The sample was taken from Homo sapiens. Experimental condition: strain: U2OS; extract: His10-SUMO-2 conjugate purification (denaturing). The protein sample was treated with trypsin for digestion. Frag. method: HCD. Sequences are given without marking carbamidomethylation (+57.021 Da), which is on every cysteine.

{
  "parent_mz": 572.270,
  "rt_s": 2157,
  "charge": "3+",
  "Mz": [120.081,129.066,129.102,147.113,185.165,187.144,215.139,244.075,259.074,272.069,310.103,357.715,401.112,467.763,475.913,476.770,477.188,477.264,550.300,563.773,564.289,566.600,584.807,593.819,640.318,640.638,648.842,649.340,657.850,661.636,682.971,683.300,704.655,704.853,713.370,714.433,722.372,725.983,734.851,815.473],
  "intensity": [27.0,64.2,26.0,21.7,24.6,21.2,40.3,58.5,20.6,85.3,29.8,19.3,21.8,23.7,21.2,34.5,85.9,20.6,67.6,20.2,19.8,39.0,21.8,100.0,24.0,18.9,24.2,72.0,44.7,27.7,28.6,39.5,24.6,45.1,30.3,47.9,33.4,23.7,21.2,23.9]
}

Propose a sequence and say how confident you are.
(-17.03)-QCEQSFHTPNSLRK (almost certain, 99%)

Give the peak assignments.
120.081: Imm-F; 129.102: y1-H2O; 147.113: y1; 244.075: a2; 272.069: b2; 357.715: y6++; 401.112: b3; 467.763: y8-H2O++; 476.770: y8++; 550.300: y9++; 566.600: p-NH3+++; 584.807: y10-H2O++; 593.819: y10++; 648.842: y11-H2O++; 649.340: y11-NH3++; 657.850: y11++; 713.370: y12-H2O++; 714.433: y6; 722.372: y12++; 815.473: y7

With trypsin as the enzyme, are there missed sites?
Yes, 1; the enzyme did not cut after R13.

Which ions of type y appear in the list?
y1, y6, y7, y8, y9, y10, y11 and y12.